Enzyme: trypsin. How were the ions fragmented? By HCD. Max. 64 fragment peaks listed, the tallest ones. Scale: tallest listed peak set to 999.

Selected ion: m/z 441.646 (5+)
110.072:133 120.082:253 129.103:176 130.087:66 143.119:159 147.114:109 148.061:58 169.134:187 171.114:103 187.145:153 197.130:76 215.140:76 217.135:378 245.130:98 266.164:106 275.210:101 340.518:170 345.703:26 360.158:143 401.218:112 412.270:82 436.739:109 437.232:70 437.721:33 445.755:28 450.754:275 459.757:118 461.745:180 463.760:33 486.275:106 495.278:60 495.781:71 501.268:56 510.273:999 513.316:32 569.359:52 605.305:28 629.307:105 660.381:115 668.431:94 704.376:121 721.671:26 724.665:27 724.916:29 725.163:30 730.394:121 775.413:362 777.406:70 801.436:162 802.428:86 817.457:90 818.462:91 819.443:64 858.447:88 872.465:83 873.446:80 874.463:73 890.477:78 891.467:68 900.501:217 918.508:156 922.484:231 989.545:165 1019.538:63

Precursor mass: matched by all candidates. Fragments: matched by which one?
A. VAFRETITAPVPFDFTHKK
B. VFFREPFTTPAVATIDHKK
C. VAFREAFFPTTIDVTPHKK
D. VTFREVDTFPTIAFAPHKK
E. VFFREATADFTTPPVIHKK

Option A. The b and y ion matches total 19 for A, 3 for B, 5 for C, 3 for D and 5 for E.

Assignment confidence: very high
Peaks accounted for: {"110.072": "immonium H", "120.082": "immonium F", "129.103": "y1-H2O", "130.087": "y1-NH3", "143.119": "a2", "147.114": "y1", "169.134": "PV-CO internal", "171.114": "b2", "187.145": "TI-CO internal", "197.130": "PV internal", "215.140": "TI internal", "217.135": "PF-CO internal", "245.130": "PF internal", "266.164": "HK internal", "275.210": "y2", "340.518": "y8 3+", "360.158": "PFD internal", "412.270": "y3", "450.754": "b8-H2O 2+", "459.757": "b8 2+", "461.745": "y7 2+", "486.275": "b9-H2O 2+", "495.278": "b9 2+", "495.781": "b9 2+ isotope", "501.268": "y8-H2O 2+", "510.273": "y8 2+", "513.316": "y4", "660.381": "y5", "704.376": "b6", "775.413": "y6", "801.436": "y14 2+", "817.457": "b7", "818.462": "b7 isotope", "900.501": "b8-H2O", "918.508": "b8", "922.484": "y7", "989.545": "b9", "1019.538": "y8"}